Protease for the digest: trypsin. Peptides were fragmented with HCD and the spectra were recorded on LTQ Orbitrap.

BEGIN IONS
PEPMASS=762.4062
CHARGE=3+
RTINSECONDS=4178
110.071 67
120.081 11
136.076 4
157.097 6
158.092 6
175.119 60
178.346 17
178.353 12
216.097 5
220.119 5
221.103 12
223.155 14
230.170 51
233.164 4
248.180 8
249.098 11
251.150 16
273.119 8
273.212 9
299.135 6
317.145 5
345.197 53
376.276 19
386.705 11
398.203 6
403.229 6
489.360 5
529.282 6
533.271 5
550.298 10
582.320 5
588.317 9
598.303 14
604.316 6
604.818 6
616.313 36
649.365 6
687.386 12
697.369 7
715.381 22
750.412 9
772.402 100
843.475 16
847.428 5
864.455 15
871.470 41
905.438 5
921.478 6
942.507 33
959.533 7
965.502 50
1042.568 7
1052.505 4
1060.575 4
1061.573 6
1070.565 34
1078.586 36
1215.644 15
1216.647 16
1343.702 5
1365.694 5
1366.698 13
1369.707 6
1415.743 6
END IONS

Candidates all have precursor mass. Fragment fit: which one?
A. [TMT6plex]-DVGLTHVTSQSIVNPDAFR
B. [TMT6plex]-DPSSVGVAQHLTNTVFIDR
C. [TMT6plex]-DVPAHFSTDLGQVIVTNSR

Option B, [TMT6plex]-DPSSVGVAQHLTNTVFIDR.

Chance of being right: 0.99
Peak annotations: 110.071 -> immonium H, 120.081 -> immonium F, 157.097 -> internal VG, 158.092 -> y1-NH3+, 175.119 -> y1+, 216.097 -> internal TN, 223.155 -> internal HL-CO, 230.170 -> tag ion, 251.150 -> internal HL, 273.119 -> y2-NH3+, 299.135 -> internal TNT-H2O, 317.145 -> internal TNT, 345.197 -> b1+, 403.229 -> y3+, 529.282 -> b3+, 533.271 -> y4-NH3+, 550.298 -> y4+, 588.317 -> a4+, 598.303 -> b4-H2O+, 604.316 -> b10++, 604.818 -> b10++ isotope, 616.313 -> b4+, 649.365 -> y5+, 687.386 -> a5+, 697.369 -> b5-H2O+, 715.381 -> b5+, 750.412 -> y6+, 772.402 -> b6+, 843.475 -> a7+, 847.428 -> y7-NH3+, 864.455 -> y7+, 871.470 -> b7+, 942.507 -> b8+, 965.502 -> y8+, 1042.568 -> a9+, 1060.575 -> y9-H2O+, 1061.573 -> y9-H2O+ isotope, 1070.565 -> b9+, 1078.586 -> y9+, 1215.644 -> y10+, 1216.647 -> y10+ isotope, 1343.702 -> y11+